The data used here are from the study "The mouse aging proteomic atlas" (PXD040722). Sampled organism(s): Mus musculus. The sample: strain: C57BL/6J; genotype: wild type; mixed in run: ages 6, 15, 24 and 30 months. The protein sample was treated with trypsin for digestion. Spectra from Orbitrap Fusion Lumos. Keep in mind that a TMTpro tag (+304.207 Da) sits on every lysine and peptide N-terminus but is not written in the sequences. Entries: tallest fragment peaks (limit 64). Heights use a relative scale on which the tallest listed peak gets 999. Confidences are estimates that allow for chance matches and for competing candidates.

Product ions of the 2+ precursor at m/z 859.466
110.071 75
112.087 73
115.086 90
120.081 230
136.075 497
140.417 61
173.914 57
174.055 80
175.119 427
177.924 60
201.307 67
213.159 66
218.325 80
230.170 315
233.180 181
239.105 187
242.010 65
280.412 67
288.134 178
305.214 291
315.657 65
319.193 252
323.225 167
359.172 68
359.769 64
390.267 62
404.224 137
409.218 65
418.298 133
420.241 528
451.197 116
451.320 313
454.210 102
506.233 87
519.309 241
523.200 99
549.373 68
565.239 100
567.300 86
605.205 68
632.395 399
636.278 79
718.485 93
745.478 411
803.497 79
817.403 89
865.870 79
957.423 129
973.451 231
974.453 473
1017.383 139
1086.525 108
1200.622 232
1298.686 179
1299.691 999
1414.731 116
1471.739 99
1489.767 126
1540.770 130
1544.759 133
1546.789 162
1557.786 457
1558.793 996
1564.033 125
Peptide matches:
- DVLLPW[Trp->Kynurenin]YNAYR | probable
PTMs: oxidation to kynurenine on W6; Chemical formula: C75[13C]7H121N17[15N]2O21; Monoisotopic mass: 1716.9160 Da; Bonds covered: 6 of 10; Source protein: Isoleucine--tRNA ligase, cytoplasmic (Iars1, Q8BU30); Protein positions: 651-661; Species: Mus musculus; Neutral mass: 1716.917 Da
Annotation: 112.087 immonium R-NH3; 136.075 immonium Y; 175.119 y1; 305.214 cleaved tag; 409.218 y3; 420.241 b1; 451.197 int PW[Trp->Kynurenin]Y; 506.233 y4-NH3; 519.309 b2; 565.239 int PW[Trp->Kynurenin]YN; 632.395 b3; 636.278 int PW[Trp->Kynurenin]YNA; 745.478 b4; 973.451 y7; 1086.525 y8; 1298.686 y10